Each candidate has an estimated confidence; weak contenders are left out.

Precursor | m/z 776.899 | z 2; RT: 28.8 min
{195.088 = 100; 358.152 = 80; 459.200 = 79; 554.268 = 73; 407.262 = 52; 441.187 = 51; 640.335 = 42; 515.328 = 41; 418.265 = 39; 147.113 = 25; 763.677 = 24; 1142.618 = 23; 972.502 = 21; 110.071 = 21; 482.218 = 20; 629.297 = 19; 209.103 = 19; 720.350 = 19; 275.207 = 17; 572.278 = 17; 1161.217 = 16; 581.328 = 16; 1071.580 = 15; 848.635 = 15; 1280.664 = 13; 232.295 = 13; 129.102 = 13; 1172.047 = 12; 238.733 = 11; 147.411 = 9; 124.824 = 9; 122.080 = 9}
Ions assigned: y1 +K = 147.11 | y2 +K = 275.21 | y9 = 972.50 | y10 +V = 1071.58 | y11 +A = 1142.62 | y12^2 +H = 640.34 | y13^2 +C[Carbamidomethyl] = 720.35 | b4 = 482.22 | y1-18 = 129.10 | Imm-H = 110.07
Call: IC[Carbamidomethyl]HAVSTSHGLDKK (99%)
Modifications: carbamidomethylation on C2
Theoretical neutral mass: 1551.7828 Da
Bonds covered: 7 of 13
Species: Mus musculus
Observed mass: 1551.783 Da

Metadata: The sample comes from Mus musculus. Sample conditions: strain: E14 embryonic stem cells; material: nuclear extract; genotype: endogenous N-terminal FLAG-HA-tagged Kat6b; treatment: FLAG affinity purification, bait KAT6B; extract: anti-FLAG pull-down eluate, in-gel trypsin digest. The digesting enzyme was trypsin. Note that the data were acquired on Orbitrap Fusion Lumos with HCD fragmentation.